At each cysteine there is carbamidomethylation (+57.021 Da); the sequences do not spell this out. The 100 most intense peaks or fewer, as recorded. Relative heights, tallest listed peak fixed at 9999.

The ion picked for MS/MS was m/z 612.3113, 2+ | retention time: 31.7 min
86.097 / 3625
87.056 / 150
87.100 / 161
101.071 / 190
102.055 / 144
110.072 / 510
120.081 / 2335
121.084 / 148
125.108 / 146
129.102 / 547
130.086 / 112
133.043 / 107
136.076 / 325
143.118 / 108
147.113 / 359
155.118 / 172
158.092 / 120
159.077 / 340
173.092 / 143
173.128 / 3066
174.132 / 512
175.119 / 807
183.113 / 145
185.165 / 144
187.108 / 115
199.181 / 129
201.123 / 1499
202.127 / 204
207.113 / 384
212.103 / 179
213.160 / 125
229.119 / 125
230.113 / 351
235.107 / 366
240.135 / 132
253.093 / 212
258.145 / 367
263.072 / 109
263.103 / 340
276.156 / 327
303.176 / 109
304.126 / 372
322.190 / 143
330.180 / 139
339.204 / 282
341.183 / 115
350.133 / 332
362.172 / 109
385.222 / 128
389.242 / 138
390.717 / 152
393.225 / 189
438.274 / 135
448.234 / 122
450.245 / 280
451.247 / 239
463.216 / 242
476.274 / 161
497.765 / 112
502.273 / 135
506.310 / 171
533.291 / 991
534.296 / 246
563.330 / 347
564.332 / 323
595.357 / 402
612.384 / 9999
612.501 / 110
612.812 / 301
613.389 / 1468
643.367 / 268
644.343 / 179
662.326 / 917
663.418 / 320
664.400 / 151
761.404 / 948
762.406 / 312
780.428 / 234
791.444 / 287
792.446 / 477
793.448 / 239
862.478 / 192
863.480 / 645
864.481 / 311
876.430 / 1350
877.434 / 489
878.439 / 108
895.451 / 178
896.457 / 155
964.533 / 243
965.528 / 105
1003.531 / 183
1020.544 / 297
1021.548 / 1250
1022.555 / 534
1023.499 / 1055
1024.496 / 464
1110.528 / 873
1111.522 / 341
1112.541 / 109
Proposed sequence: LSFDVEGSIEK
Certainty: almost certain, 99%
Competing matches: none close
Mods: none | Precursor mass error: -0.1 ppm | Intensity explained: 47% | Cleavages seen: 10 of 10
Matched peaks:
imm. L/I: 86.097
imm. L/I isotope: 87.100
imm. E: 102.055
imm. F: 120.081
imm. F isotope: 121.084
y1-H2O+: 129.102
y1-NH3+: 130.086
y1+: 147.113
a2+: 173.128
a2+ isotope: 174.132
b2-H2O+: 183.113
b2+: 201.123
b2+ isotope: 202.127
internal SF-CO: 207.113
internal VE: 229.119
internal SF: 235.107
y2-H2O+: 258.145
internal FD: 263.103
y2+: 276.156
b3-H2O+: 330.180
internal SFD: 350.133
internal FDV: 362.172
y3+: 389.242
b4+: 463.216
y4+: 476.274
y5+: 533.291
y5+ isotope: 534.296
y6+: 662.326
y7+: 761.404
y7+ isotope: 762.406
y8+: 876.430
y8+ isotope: 877.434
y8+ 2nd isotope: 878.439
y9+: 1023.499
y9+ isotope: 1024.496
y10+: 1110.528
y10+ isotope: 1111.522
Looks chimeric with: SLGTAEVIFQR [z=2] - y1+ 175.119, y2+ 303.176, y3+ 450.245, y4+ 563.330, y6+ 791.444, y7+ 862.478, y9+ 1020.544

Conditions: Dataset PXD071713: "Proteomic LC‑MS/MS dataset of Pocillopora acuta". The sample was taken from Pocillopora acuta. Conditions of this sample: material: whole larvae (pool of 10); time: stage 4 settler. Peptides were produced with trypsin as the protease. Fragmentation by HCD; spectra measured on Q Exactive HF.